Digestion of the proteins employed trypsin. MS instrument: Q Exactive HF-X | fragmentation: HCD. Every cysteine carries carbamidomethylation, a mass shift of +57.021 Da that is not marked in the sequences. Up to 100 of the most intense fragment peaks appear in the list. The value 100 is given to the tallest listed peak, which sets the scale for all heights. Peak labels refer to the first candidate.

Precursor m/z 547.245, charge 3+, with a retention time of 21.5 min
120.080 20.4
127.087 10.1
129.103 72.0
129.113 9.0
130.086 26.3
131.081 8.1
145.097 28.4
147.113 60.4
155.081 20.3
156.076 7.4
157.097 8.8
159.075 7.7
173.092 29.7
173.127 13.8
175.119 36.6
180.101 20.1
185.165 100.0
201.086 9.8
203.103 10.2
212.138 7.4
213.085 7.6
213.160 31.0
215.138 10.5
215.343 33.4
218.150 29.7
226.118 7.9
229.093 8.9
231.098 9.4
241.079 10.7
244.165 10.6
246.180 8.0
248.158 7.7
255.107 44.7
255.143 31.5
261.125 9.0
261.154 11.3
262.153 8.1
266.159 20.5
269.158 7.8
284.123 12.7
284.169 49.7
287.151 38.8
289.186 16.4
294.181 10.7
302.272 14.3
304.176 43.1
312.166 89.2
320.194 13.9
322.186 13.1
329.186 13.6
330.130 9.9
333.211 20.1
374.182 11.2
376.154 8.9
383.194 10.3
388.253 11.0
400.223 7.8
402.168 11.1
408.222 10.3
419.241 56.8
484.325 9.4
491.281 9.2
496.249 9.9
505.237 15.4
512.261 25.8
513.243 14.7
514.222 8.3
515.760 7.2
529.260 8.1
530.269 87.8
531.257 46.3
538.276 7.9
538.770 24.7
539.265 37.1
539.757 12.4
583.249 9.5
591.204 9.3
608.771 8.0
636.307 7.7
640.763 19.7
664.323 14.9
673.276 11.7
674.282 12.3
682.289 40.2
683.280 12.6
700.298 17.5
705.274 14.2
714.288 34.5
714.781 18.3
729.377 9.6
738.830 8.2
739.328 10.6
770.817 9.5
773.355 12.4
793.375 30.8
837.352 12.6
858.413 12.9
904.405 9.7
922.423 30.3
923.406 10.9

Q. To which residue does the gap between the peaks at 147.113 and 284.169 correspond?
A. Gap: 137.056 | Match: histidine (H) | Residue mass: 137.059

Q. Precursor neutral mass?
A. Multiplying (m/z − 1.00728) by 3 gives a neutral mass of 1638.713 Da.

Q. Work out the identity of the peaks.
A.
  147.113 y1
  284.169 y2
  496.249 y4
  700.298 y6
  837.352 y7
  583.249 y10²⁺
  640.763 y11²⁺
  714.288 y12²⁺
  770.817 y13²⁺
  213.160 b2
  129.103 y1-H2O
  130.086 y1-NH3
  266.159 y2-H2O
  636.307 y6-CH4SO
  682.289 y6-H2O
  683.280 y6-NH3
  705.274 y12-H2O²⁺
  922.423 b8-H2O
  923.406 b8-NH3
  185.165 a2

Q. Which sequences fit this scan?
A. VLM[+15.9949]DDNVHGM[+15.9949]PDHK, high, 99%

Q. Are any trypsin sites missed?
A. No missed sites.

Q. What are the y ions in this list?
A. y1, y2, y4, y6, y7, y10, y11, y12 and y13.

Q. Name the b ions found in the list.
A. b2.

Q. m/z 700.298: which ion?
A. At m/z 700.298 the ion is y6, which denotes the last 6 residues (GMPDHK), charge 1+.